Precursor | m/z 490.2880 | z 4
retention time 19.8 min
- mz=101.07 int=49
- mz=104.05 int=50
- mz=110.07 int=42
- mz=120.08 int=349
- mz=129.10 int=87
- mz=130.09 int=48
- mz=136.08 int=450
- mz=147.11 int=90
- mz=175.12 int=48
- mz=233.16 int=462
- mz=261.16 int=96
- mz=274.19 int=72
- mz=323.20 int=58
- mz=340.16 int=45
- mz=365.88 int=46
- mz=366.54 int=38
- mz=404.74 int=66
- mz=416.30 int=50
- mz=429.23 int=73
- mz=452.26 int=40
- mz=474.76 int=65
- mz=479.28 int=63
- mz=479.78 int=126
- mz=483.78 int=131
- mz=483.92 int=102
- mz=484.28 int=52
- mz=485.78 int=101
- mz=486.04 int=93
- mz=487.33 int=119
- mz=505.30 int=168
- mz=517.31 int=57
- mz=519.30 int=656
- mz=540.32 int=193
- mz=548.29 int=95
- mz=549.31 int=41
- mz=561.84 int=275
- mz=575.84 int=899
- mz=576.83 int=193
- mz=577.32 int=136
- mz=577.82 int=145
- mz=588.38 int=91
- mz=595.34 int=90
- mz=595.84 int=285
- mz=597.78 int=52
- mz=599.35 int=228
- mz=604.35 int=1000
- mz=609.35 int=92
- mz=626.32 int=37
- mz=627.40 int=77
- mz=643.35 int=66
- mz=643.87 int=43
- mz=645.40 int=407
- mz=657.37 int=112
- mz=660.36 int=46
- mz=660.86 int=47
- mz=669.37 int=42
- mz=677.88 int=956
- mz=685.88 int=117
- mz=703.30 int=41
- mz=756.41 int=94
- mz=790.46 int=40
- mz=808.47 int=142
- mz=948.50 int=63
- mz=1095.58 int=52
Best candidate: RIEARPTAAALYGTALRK [strong]
Formula: C86H148N28O24
Share of listed intensity explained: 39%
Bonds covered: 8 of 17
Fragment matches: 147.11 is y1, 416.30 is y3, 487.33 is y4, 588.38 is y5, 645.40 is y6, 323.20 is y6^2+, 808.47 is y7, 404.74 is y7^2+, 483.78 is b9^2+, 519.30 is b10^2+, 575.84 is b11^2+, 657.37 is b12^2+, 685.88 is b13^2+, 129.10 is y1-18, 130.09 is y1-17, 627.40 is y6-18, 790.46 is y7-18, 452.26 is b4-18, 609.35 is b5-17, 485.78 is parent-18^4+, 486.04 is parent-17^4+, 136.08 is Y immonium

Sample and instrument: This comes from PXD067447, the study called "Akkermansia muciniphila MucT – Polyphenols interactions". The specimen is from Akkermansia muciniphila ATCC BAA-835. Sample conditions: strain: MucT (ATCC BAA-835); material: cells; medium: basal medium; treatment: vehicle control; time: 12 h. The digestion used trypsin. Instrument: Orbitrap Exploris 480 (fragmentation by HCD).